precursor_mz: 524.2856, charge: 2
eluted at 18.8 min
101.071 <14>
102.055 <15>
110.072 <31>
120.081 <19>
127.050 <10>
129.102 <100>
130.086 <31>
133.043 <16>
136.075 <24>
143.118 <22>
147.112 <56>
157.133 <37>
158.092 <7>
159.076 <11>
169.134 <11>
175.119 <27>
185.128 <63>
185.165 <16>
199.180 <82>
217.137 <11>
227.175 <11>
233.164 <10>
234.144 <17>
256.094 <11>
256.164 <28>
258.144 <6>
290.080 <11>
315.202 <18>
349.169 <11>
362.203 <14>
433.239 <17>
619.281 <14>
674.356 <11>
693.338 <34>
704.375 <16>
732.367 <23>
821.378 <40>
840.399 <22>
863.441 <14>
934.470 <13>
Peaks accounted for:
147.112	y1
234.144	y2
349.169	y3
693.338	y7
863.441	y9
934.470	y10
185.128	b2
256.164	b3
129.102	y1-H2O
130.086	y1-NH3
157.133	a2
258.144	internal-AVS
Ranked matches:
* LAAVSASVDSK [very strong, 99%]
Calculated mass: 1046.5608 Da | Bonds covered: 7 of 10 | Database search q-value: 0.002 | Protein: Rubredoxin-like domain-containing protein (PCOR1329_LOCUS43986, A0ABN9U039) | Protein positions: 150-160 | Measured neutral mass: 1046.557 Da

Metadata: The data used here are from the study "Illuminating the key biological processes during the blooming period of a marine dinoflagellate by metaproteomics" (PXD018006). This sample is of Prorocentrum donghaiense origin. Trypsin digestion, Strata-X C18 desalting, high-pH reversed-phase fractionation into 10 fractions, each analysed twice by nano-LC-MS/MS on a Q Exactive HF, data-dependent top-30 acquisition, label-free. Conditions of this sample: material: cells (field phytoplankton); setting: coastal sea, dinoflagellate bloom area; extract: tryptic peptides, high-pH reversed-phase fraction. The protease used was trypsin. For these measurements the instrument was Q Exactive HF and fragmentation was done by HCD.